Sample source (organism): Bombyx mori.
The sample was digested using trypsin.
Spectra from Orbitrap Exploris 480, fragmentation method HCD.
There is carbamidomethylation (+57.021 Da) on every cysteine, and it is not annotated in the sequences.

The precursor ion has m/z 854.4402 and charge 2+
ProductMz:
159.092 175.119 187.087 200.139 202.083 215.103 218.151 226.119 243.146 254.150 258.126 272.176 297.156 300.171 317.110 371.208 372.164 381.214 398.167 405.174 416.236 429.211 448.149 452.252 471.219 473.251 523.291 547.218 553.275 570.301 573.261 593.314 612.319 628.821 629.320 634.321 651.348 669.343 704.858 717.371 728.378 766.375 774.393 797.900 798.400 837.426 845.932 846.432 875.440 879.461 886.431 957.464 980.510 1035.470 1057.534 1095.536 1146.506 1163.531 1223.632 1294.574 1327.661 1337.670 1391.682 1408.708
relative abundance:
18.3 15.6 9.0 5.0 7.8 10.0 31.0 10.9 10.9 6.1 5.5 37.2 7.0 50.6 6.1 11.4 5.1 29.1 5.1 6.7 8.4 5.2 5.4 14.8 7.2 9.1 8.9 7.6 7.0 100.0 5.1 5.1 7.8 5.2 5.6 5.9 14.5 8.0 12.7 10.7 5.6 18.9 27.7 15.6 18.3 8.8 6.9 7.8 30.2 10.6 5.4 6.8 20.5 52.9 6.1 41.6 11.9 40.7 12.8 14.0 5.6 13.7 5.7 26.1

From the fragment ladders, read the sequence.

The precursor appears at m/z 854.4402 with charge 2+; its neutral mass is 1706.866 Da.

y series read C-terminus first; origin at water plus a proton (19.018):
y2 218.151: +199.133 = a gap that fits A + K (order open)
y3 381.214: +163.063 = Y
y4 452.252: +71.038 = A
y5 523.291: +71.039 = A
y6 651.348: +128.057 = Q
y7 766.375: +115.027 = D
y8 879.461: +113.086 = L/I
y9 980.510: +101.049 = T
y10 1095.536: +115.026 = D
y11 1223.632: +128.096 = K
y12 1337.670: +114.038 = N
y13 1408.708: +71.038 = A
MH+ minus the last y ion: 299.17 = a gap that fits L/I + W (order open)

Stepping through the b ions from the N-terminus, beginning from a proton (1.007):
b2 300.171: +299.164 = a gap that fits L/I + W (order open)
b3 371.208: +71.037 = A
b ion 728.378: +357.170 = an unassigned stretch
b ion 1057.534: +329.156 = an unassigned stretch
b ion 1327.661: +270.127 = a gap that fits N + R (order open)
Step from the last b ion to MH+ less water: 362.20 = an unassigned stretch

What the steps support is [299.164 Da]ANKDTLDQAAY[199.133 Da]; they leave the rest open. Any L could be I.

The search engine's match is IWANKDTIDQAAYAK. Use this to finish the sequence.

299.164 = IW (calculated 299.163)
199.133 = AK (calculated 199.132)
Whole peptide: calculated 1706.863 Da, measured 1706.866.

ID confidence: confident, 99%
Matched peaks:
159.092: imm W
200.139: y2-H2O
218.151: y2
243.146: NK internal
258.126: WA internal
272.176: a2
300.171: b2
371.208: b3
381.214: y3
429.211: ANKD internal
452.252: y4
523.291: y5
612.319: y11++
628.821: b11++
629.320: b11++ iso1
634.321: y6-NH3
651.348: y6
669.343: y12++
704.858: y13++
728.378: b6
766.375: y7
797.900: y14++
798.400: y14++ iso1
845.932: precursor-NH3++
846.432: precursor-NH3++ iso1
879.461: y8
980.510: y9
1057.534: b9
1095.536: y10
1223.632: y11
1327.661: b12
1337.670: y12
1391.682: y13-NH3
1408.708: y13
Probable second peptide in the scan: VDSNMQCTGFPGPGSR (2+), giving y1 175.119, b2 215.103, y5 473.251, b5 547.218, y6 570.301, y7 717.371, y8 774.393, y9 875.440, y10 1035.470, y11 1163.531, y12 1294.574